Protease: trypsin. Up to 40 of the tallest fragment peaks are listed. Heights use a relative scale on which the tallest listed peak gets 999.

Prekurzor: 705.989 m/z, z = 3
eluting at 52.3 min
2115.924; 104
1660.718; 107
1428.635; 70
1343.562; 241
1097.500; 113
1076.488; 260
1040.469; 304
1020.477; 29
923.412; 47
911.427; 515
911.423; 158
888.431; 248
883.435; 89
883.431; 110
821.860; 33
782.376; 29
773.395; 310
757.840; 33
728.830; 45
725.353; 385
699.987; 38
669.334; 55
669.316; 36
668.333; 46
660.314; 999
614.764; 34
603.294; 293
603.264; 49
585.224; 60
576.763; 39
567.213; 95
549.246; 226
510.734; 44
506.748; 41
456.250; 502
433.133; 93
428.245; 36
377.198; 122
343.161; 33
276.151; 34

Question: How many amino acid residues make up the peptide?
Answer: Residue count: 19.

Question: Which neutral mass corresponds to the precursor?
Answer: A neutral mass of 2114.945 Da follows from (m/z − 1.00728) × 3.

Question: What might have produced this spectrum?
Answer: RGEIPDGWEGMDIGPETEK
Certainty: 0.99

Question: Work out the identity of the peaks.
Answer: 660.314 y6, 911.427 b8, 456.250 b4, 725.353 b7, 773.395 y7, 1040.469 b9, 603.294 y5, 1076.488 y10, 888.431 y8, 1343.562 b12, 549.246 b10++, 377.198 y3, 1097.500 b10, 1660.718 y15, 433.133 internal EGMD, 883.435 a8, 585.224 internal PDGWE, 603.264 y11++, 668.333 b6, 728.830 b13++, 699.987 parent-H2O+++, 276.151 y2, 614.764 b11++, 821.860 y15-H2O++

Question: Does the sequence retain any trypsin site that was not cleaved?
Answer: Cleavage did not occur after R1; the total is 1.

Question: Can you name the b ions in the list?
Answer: b4, b6, b7, b8, b9, b10, b11, b12 and b13.

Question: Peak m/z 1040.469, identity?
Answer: m/z 1040.469 = b9; the first 9 residues (RGEIPDGWE), charge 1+.